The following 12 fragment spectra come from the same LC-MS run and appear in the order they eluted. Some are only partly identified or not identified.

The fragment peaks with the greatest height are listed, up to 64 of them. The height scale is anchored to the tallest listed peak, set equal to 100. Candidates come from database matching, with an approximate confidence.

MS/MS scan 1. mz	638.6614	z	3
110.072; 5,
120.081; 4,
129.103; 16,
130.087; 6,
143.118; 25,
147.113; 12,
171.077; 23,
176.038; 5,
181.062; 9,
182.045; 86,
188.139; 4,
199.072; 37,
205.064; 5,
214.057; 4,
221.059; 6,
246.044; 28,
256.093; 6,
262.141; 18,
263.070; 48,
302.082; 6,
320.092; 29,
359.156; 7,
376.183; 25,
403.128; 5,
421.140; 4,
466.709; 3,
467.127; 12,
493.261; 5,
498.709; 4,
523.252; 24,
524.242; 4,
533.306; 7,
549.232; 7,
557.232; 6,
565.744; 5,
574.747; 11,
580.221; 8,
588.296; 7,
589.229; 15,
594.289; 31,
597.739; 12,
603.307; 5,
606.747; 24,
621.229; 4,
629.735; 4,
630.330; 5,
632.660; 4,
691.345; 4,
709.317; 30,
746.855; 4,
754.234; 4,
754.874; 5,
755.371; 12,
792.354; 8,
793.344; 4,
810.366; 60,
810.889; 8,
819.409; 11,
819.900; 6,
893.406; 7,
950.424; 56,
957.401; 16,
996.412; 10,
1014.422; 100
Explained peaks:
m/z 110.072: Imm-H
m/z 129.103: y1-H2O
m/z 130.087: y1-NH3
m/z 143.118: a2
m/z 147.113: y1
m/z 493.261: y5
m/z 588.296: y11-H2O++
m/z 630.330: y6
m/z 632.660: precursor-H2O+++
m/z 754.874: b14++
m/z 819.900: y15-H2O++
Peptide call: GLSHTKPTYDALHSTTGK
Assignment confidence: low, 55%

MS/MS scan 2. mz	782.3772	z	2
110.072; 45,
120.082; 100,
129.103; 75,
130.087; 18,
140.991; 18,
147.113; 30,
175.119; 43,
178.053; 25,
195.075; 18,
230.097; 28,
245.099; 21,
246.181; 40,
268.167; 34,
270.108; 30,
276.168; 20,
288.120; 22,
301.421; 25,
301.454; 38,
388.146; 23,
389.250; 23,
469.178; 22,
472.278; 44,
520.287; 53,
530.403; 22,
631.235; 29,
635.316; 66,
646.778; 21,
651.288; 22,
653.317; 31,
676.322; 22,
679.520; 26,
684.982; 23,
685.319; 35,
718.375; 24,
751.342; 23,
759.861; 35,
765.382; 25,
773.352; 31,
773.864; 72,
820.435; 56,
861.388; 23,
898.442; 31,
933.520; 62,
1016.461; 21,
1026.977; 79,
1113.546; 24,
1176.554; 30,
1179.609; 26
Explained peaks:
m/z 175.119: y1
m/z 276.168: y2
m/z 388.146: b4
m/z 389.250: y3
m/z 520.287: y4
m/z 631.235: b6
m/z 635.316: y5
m/z 653.317: y10++
m/z 773.864: precursor-NH3++
m/z 820.435: y6
m/z 933.520: y7
Peptide call: SGNENELK[Carbamidomethyl]DMITR
Assignment confidence: moderate, 70%

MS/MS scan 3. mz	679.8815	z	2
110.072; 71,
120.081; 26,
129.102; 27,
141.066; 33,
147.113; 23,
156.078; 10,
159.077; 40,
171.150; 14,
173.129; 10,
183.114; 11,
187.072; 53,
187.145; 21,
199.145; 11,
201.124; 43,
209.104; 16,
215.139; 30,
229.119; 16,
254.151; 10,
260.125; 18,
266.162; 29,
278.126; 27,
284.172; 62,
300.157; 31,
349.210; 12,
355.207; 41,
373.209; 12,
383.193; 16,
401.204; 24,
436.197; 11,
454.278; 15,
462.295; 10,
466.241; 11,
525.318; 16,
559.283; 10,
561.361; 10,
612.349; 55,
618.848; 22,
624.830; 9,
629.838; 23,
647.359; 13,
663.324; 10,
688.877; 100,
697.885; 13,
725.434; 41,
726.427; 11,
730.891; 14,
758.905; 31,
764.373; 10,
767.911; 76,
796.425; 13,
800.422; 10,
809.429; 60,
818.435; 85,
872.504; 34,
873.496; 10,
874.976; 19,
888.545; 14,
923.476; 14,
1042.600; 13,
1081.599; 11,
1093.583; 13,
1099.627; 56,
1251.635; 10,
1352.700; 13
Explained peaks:
m/z 129.102: y1-H2O
m/z 147.113: y1
m/z 201.124: a2
m/z 229.119: b2
m/z 349.210: y3
m/z 462.295: y4
m/z 561.361: y5
m/z 888.545: y8
m/z 1093.583: b10-H2O
Peptide call: EVNQDIVVITTK
Assignment confidence: moderate, 80%

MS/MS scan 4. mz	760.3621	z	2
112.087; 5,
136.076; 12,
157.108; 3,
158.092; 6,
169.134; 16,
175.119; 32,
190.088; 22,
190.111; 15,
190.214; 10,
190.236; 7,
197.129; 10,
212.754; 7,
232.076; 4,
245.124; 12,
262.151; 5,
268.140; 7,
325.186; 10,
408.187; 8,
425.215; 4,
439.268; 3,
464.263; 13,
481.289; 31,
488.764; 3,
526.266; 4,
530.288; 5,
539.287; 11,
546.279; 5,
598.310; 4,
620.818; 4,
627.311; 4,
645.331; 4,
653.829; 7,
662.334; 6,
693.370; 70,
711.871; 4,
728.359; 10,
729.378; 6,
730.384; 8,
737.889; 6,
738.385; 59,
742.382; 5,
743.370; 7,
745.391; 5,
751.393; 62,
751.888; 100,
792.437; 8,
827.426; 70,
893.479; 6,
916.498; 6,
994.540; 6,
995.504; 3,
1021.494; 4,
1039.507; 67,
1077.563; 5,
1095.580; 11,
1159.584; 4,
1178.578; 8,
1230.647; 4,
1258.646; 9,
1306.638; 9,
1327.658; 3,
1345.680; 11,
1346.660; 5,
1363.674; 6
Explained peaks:
m/z 112.087: Imm-R-NH3
m/z 157.108: y1-H2O
m/z 158.092: y1-NH3
m/z 175.119: y1
m/z 232.076: b2
m/z 546.279: y4
m/z 916.498: y8
m/z 1159.584: y10
Peptide call: AC[Carbamidomethyl]QDQGVTLGQWR as its M+1 isotope
Assignment confidence: low, 45%

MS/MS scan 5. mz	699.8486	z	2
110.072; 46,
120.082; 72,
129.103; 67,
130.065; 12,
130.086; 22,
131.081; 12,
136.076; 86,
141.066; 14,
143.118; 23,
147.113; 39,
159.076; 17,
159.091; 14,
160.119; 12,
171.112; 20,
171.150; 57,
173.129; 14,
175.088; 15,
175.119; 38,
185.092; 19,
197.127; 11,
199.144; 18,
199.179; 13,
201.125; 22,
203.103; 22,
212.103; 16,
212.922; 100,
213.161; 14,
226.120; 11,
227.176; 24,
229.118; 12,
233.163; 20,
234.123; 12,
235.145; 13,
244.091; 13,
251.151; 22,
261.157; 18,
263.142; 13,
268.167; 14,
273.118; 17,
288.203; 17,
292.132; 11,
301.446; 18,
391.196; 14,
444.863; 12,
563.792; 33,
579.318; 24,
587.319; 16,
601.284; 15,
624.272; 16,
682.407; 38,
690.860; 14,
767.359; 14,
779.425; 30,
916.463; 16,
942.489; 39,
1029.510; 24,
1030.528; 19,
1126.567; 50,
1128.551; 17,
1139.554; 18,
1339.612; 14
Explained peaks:
m/z 120.082: Imm-F
m/z 129.103: y1-H2O
m/z 130.086: y1-NH3
m/z 131.081: a2
m/z 136.076: Imm-Y
m/z 141.066: b2-H2O
m/z 147.113: y1
m/z 159.076: b2
m/z 273.118: b3
m/z 563.792: y9++
m/z 579.318: y4
m/z 779.425: y6
m/z 942.489: y7
m/z 1029.510: y8
m/z 1126.567: y9
Peptide call: ASNPSYTVD[Carbamidomethyl]FIK
Assignment confidence: moderate, 70%

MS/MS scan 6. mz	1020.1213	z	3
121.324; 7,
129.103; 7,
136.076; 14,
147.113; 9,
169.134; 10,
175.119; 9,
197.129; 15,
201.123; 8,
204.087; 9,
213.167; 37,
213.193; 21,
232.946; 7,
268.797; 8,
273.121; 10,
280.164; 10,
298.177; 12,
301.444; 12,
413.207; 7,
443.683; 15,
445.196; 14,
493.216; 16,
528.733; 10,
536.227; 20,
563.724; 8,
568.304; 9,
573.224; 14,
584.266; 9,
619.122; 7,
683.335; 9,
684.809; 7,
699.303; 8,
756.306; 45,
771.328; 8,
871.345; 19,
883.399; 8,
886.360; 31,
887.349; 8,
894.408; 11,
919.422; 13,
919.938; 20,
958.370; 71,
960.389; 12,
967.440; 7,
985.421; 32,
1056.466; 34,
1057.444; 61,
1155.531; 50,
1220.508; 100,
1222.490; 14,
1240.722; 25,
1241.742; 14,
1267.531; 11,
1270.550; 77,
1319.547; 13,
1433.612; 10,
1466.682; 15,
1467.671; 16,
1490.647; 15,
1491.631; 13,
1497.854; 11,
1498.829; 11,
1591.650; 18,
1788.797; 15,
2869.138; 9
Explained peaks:
m/z 136.076: Imm-Y
m/z 169.134: int. PV-CO
m/z 175.119: y1
m/z 197.129: int. PV
m/z 201.123: int. VT
m/z 273.121: int. TGN
m/z 280.164: int. PVT-H2O
m/z 298.177: int. PVT
m/z 413.207: int. PTDV
m/z 443.683: b7++
m/z 493.216: b8++
m/z 528.733: b9++
m/z 536.227: y4
m/z 573.224: b4
m/z 756.306: y6
m/z 771.328: b6
m/z 871.345: y7
m/z 886.360: b7
m/z 894.408: y16++
m/z 919.422: b17++
m/z 958.370: y8
m/z 985.421: b8
m/z 1056.466: b9
m/z 1057.444: y9
m/z 1155.531: b10
m/z 1220.508: y10
m/z 1270.550: b11
m/z 1319.547: y11
m/z 1433.612: y12
m/z 1466.682: b13
m/z 1490.647: y13
Peptide call: HFC[Carbamidomethyl]QPTDVAVDPVTGNVYVSDGYC[Carbamidomethyl]NSR as its M+1 isotope
Assignment confidence: very high, 99%
Calculated monoisotopic mass: 3056.3393 Da; Residues the ladder does not order: H1-Q4, P5-T6, P12-V13, G22-Y23, C24-S26

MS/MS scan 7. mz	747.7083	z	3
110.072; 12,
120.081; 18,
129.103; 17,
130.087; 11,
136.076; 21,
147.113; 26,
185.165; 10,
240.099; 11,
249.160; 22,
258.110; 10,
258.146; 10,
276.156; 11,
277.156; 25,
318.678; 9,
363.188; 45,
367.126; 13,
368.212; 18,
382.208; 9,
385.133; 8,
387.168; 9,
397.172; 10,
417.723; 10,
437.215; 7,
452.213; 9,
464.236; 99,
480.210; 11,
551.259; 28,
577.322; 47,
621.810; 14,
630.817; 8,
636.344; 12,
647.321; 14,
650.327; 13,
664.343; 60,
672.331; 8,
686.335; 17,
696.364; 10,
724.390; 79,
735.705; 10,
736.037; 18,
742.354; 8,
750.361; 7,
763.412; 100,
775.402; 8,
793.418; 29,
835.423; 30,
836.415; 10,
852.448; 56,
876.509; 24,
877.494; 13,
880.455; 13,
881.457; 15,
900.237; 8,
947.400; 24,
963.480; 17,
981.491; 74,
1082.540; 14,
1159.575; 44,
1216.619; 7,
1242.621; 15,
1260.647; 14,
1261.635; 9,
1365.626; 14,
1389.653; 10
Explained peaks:
m/z 110.072: Imm-H
m/z 120.081: Imm-F
m/z 129.103: y1-H2O
m/z 130.087: y1-NH3
m/z 147.113: y1
m/z 240.099: int. EQ-H2O
m/z 258.110: int. EQ
m/z 258.146: y2-H2O
m/z 276.156: y2
m/z 363.188: y3
m/z 382.208: b7++
m/z 397.172: int. IN[Ammonia-loss]EG
m/z 417.723: y7-H2O++
m/z 437.215: b4
m/z 464.236: y4
m/z 551.259: b5
m/z 577.322: y5
m/z 621.810: b12-H2O++
m/z 630.817: b12++
m/z 636.344: a6
m/z 647.321: b6-NH3
m/z 664.343: b6
m/z 686.335: b13-H2O++
m/z 724.390: y6
m/z 750.361: b14-H2O++
m/z 763.412: b7
m/z 835.423: y7-NH3
m/z 852.448: y7
m/z 963.480: y8-H2O
m/z 981.491: y8
m/z 1082.540: y9
m/z 1159.575: b11
m/z 1242.621: b12-H2O
m/z 1365.626: y12
Peptide call: LGEHNIVIN[Ammonia-loss]EGTEQFITSEK
Assignment confidence: moderate, 70%

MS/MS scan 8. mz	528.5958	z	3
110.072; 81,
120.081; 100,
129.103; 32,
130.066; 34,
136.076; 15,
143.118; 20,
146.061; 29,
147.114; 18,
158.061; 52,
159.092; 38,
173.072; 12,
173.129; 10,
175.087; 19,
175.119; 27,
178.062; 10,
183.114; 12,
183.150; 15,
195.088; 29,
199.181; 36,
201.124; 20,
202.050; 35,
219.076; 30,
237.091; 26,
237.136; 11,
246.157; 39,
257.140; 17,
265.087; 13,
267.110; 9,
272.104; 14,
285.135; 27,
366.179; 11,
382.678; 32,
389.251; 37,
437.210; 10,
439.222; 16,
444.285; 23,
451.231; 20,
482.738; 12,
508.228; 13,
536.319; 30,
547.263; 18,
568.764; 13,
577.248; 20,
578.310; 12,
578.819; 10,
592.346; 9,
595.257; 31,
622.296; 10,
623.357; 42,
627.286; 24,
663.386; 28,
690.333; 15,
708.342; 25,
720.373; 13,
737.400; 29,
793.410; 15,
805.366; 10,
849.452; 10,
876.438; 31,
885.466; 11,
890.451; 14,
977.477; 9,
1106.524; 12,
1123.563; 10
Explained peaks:
m/z 110.072: Imm-H
m/z 120.081: Imm-F
m/z 159.092: Imm-W
m/z 175.119: y1
m/z 195.088: b2
m/z 246.157: y2
m/z 508.228: b7
m/z 547.263: y4
m/z 577.248: b8-H2O
m/z 595.257: b8
m/z 690.333: b9-H2O
m/z 708.342: b9
m/z 876.438: y7
m/z 890.451: b11
Peptide call: GHGAGGASIVT[Dehydrated]FWDAR
Assignment confidence: high, 85%
Calculated monoisotopic mass: 1582.7641 Da; Residues the ladder does not order: G1-H2, G3-A7, V10-T11, W13-D14

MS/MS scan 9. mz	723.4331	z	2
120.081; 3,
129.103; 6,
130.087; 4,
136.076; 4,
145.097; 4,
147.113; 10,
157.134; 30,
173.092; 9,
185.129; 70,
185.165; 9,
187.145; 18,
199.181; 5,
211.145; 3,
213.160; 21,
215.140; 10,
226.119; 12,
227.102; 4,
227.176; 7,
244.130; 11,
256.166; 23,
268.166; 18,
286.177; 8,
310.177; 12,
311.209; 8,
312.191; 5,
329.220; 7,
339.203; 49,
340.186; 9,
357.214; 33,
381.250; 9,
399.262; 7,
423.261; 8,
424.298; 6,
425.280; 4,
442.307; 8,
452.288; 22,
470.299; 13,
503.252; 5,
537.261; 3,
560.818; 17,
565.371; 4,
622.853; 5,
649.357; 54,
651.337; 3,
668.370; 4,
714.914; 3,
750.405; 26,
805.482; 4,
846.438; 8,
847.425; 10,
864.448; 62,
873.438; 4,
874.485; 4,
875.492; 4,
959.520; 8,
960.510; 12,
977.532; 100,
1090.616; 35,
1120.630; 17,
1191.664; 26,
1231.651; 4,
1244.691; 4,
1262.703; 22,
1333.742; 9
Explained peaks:
m/z 120.081: Imm-F
m/z 129.103: y1-H2O
m/z 130.087: y1-NH3
m/z 147.113: y1
m/z 185.165: a2
m/z 213.160: b2
m/z 560.818: y10++
m/z 1120.630: y10
Peptide call: VLIPAFHIHLTGK
Assignment confidence: very low, 35%

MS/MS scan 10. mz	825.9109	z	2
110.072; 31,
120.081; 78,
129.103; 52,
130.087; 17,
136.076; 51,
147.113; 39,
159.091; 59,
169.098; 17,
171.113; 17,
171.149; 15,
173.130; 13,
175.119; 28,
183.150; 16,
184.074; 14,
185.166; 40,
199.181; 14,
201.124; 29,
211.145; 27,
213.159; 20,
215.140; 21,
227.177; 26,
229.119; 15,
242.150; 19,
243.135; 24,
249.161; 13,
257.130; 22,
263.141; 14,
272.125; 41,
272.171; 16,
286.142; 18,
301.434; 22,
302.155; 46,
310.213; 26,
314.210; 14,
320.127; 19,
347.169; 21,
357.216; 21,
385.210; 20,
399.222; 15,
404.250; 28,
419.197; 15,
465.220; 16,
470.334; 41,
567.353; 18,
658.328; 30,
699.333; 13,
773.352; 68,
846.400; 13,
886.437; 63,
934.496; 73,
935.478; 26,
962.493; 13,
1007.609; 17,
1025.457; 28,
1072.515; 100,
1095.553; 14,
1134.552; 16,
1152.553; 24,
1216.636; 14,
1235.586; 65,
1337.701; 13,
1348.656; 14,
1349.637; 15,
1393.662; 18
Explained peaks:
m/z 136.076: Imm-Y
m/z 159.091: Imm-W
m/z 171.113: b2
m/z 175.119: y1
m/z 272.171: y2
m/z 302.155: b3
m/z 465.220: int. GMLY
m/z 658.328: y6
m/z 773.352: y7
m/z 886.437: y8
m/z 1072.515: y9
m/z 1235.586: y10
m/z 1348.656: y11
Peptide call: LGMLYWIDNGNTPR as its M+1 isotope
Assignment confidence: very high, 99%
Calculated monoisotopic mass: 1648.8032 Da; Residues the ladder does not order: L1-G2, N9-T12

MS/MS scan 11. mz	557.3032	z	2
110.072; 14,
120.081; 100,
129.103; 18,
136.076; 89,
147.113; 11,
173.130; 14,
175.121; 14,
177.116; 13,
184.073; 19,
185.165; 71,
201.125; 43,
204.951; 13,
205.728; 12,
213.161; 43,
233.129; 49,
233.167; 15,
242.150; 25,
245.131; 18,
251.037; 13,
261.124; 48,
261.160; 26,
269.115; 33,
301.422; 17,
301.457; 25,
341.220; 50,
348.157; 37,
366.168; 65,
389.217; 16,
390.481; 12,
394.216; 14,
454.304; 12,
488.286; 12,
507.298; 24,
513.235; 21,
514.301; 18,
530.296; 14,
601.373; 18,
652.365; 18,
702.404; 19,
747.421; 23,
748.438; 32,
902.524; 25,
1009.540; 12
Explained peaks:
m/z 120.081: Imm-F
m/z 136.076: Imm-Y
m/z 185.165: a2
m/z 213.161: b2
m/z 233.129: int. PY-CO
m/z 233.167: int. IF-CO
m/z 242.150: int. LQ
m/z 245.131: int. FP
m/z 261.124: int. PY
m/z 261.160: int. IF
m/z 269.115: y2
m/z 341.220: b3
m/z 348.157: y3-H2O
m/z 366.168: y3
m/z 389.217: int. QIF
m/z 454.304: b4
m/z 513.235: y4
m/z 601.373: b5
m/z 748.438: b6
Peptide call: VLQIFFPYS
Assignment confidence: very high, 99%
Calculated monoisotopic mass: 1112.5906 Da; Termini: one end was not made by the enzyme; Residues the ladder does not order: V1-L2, Y8-S9

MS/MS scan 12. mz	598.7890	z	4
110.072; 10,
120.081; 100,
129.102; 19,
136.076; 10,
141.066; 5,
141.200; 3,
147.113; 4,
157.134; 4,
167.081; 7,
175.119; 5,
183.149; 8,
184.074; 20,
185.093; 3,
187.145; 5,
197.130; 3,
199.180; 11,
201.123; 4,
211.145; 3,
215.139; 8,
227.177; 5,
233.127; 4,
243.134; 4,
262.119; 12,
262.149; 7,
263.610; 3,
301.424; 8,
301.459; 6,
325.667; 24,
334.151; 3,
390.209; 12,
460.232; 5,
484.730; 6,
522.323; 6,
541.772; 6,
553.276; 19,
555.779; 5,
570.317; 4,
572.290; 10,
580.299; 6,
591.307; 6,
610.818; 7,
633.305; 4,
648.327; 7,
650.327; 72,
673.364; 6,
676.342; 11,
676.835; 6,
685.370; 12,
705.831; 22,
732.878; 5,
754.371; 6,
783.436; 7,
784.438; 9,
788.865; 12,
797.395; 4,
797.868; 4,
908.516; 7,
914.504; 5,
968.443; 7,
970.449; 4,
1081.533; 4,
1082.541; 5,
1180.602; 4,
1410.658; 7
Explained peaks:
m/z 110.072: Imm-H
m/z 120.081: Imm-F
m/z 136.076: Imm-Y
m/z 167.081: int. PS-H2O
m/z 175.119: y1
m/z 185.093: int. PS
m/z 262.119: b2
m/z 262.149: y2
m/z 325.667: y5++
m/z 390.209: y3
m/z 484.730: b7++
m/z 553.276: y4
m/z 633.305: y5-NH3
m/z 648.327: b10++
m/z 650.327: y5
m/z 705.831: b11++
m/z 754.371: b12++
m/z 788.865: b13-H2O++
m/z 797.395: y6
m/z 797.868: b13++
m/z 968.443: b7
m/z 1081.533: b8
m/z 1082.541: b8 isotope
m/z 1180.602: b9
m/z 1410.658: b11
Peptide call: FNVFHWHIVDDPSFPYQSR as its M+1 isotope
Assignment confidence: very high, 99%
Calculated monoisotopic mass: 2390.1232 Da; Residues the ladder does not order: F1-N2, V3-H7

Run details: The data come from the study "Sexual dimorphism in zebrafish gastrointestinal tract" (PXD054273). Sample: Danio rerio. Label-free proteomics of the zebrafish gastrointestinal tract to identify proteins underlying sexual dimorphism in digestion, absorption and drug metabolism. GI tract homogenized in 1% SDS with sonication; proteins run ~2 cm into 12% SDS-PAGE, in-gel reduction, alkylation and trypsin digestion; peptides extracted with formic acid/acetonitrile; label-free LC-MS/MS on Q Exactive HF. The sample: material: gastrointestinal tract. Proteolysis: trypsin. Spectra from Q Exactive HF, fragmentation method HCD.